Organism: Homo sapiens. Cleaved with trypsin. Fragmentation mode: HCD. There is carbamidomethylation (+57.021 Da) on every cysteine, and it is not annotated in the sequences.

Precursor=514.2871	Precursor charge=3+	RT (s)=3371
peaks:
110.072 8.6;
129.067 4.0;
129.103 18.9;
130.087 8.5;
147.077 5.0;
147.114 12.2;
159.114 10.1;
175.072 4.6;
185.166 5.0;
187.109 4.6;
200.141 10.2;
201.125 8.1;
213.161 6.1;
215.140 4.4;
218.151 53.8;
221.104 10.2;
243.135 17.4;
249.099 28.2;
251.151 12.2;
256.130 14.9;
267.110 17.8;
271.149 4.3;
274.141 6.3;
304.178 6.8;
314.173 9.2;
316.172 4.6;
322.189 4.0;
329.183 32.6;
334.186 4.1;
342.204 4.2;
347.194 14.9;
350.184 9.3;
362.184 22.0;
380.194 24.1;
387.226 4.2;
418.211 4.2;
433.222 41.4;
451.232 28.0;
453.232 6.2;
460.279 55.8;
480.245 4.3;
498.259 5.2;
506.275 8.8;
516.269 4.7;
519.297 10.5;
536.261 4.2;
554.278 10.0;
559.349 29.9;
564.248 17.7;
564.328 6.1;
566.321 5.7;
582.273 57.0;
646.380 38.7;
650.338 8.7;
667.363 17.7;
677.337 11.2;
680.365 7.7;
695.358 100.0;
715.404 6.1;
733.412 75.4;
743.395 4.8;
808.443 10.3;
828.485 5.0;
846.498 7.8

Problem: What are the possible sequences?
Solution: EHLAMLLSSVLEAK 99%

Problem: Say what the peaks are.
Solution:
b6: 695.358
y7: 733.412
b5: 582.273
y4: 460.279
y2: 218.151
b4-H2O: 433.222
y6: 646.380
y3-H2O: 329.183
y5: 559.349
b2-H2O: 249.099
b4: 451.232
b3: 380.194
b3-H2O: 362.184
y1-H2O: 129.103
b2: 267.110
a6: 667.363
internal-LE: 243.135
y3: 347.194
internal-SSV-H2O: 256.130
internal-HL: 251.151
y1: 147.114
b7: 808.443
y2-H2O: 200.141
internal-SV-CO: 159.114
a5: 554.278
internal-LEA: 314.173
imm H: 110.072
y1-NH3: 130.087
y2-NH3: 201.125
y8: 846.498
internal-SSV: 274.141
internal-HLAM: 453.232
internal-VL: 213.161
y7-H2O: 715.404
internal-SS-CO: 147.077
internal-VL-CO: 185.166
y8-H2O: 828.485
internal-LAM: 316.172
internal-SV: 187.109
internal-SS: 175.072
internal-LE-CO: 215.140
internal-VLE: 342.204
internal-LSSV: 387.226
internal-HLA: 322.189

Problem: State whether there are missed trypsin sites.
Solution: No.

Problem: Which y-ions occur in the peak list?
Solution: y1, y2, y3, y4, y5, y6, y7 and y8.

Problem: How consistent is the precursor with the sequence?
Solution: The mass error is +4.2 ppm, as the calculated m/z is 514.2850.

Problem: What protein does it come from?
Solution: TNF receptor-associated factor 2 (TRAF2, Q12933), residues 242 to 255.